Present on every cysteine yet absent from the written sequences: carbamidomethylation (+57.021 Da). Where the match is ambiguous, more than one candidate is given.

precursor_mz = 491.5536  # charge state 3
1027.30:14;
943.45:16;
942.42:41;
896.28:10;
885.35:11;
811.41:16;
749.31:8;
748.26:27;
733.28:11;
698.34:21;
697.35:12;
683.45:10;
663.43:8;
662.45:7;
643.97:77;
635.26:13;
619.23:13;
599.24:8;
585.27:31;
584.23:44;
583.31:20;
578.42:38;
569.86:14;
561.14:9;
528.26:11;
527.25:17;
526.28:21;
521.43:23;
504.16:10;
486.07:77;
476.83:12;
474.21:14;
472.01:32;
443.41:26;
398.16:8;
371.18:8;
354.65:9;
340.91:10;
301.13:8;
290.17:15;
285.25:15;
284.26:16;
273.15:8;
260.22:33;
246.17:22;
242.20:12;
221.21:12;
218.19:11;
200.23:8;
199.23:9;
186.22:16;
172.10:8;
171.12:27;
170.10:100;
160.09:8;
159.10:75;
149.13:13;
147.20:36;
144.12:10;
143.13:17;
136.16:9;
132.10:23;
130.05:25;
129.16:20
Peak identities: y(1) +K = 147.20, y(2) +L = 260.22, y(4) +DE = 504.16, y(5) +D = 619.23, y(6) +E = 748.26, y(7) +H = 885.35, y(7)(2+) = 443.41, y(8) +G = 942.42, y(8)(2+) = 472.01, y(9)(2+) +V = 521.43, y(10)(2+) +N = 578.42, y(11)(2+) +M = 643.97, y(1)-18 = 129.16, y(1)-17 = 130.05, y(2)-18 = 242.20, y(3)-18 = 371.18, a(2) = 290.17, imm(W) = 159.10, y(6) isotope = 749.31, y(8) isotope = 943.45
Top hit: WMNVGHEDDELK - 99%
Modified residues: none
Chemical formula: C63H93N17O22S
Calculated monoisotopic mass: 1471.6402 Da
Error: -0.8 ppm
Backbone bonds with an ion: 10 of 11
Protein: Serine/threonine-protein kinase MARK2 (MARK2, Q7KZI7)
Organism: Homo sapiens
Precursor neutral mass: 1471.639 Da

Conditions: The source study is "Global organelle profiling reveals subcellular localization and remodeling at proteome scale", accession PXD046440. Species listed for the study: Homo sapiens and Human coronavirus OC43. The sample: strain: HEK293; material: cells. Peptides were produced with trypsin as the protease. The peptide ions were fragmented by HCD; the mass spectrometer was Orbitrap Fusion Lumos. Fragment m/z values are accurate only to about 0.5.